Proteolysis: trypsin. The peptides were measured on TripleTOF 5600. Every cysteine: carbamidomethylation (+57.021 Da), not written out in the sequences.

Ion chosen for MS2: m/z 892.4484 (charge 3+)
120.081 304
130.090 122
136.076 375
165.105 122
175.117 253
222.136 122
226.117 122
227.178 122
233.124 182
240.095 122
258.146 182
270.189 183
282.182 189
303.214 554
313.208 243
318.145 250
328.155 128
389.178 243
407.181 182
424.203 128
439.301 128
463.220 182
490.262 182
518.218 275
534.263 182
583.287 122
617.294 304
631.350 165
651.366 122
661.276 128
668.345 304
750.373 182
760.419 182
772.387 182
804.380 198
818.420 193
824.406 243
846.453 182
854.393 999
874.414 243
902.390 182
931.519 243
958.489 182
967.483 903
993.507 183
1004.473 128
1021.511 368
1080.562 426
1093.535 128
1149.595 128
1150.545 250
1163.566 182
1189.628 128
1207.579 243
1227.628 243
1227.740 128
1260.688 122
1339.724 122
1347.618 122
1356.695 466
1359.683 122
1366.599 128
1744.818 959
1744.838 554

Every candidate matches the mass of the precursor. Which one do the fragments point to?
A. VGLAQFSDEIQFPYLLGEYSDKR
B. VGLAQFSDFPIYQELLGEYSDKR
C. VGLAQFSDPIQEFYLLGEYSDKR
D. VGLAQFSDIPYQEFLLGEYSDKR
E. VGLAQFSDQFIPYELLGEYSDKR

Best fit: D
Matched b and y ions stand at 7 for A, 7 for B, 8 for C, 11 for D and 8 for E.

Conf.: 0.99
Ion assignments: {"120.081": "Imm-F", "136.076": "Imm-Y", "175.117": "y1", "303.214": "y2", "389.178": "int PYQ", "463.220": "int FSDI", "668.345": "y5", "818.420": "b8", "824.406": "y13^2+", "854.393": "y7", "967.483": "y8", "1021.511": "y17-H2O^2+", "1080.562": "y9", "1227.628": "y10", "1356.695": "y11", "1744.838": "y14"}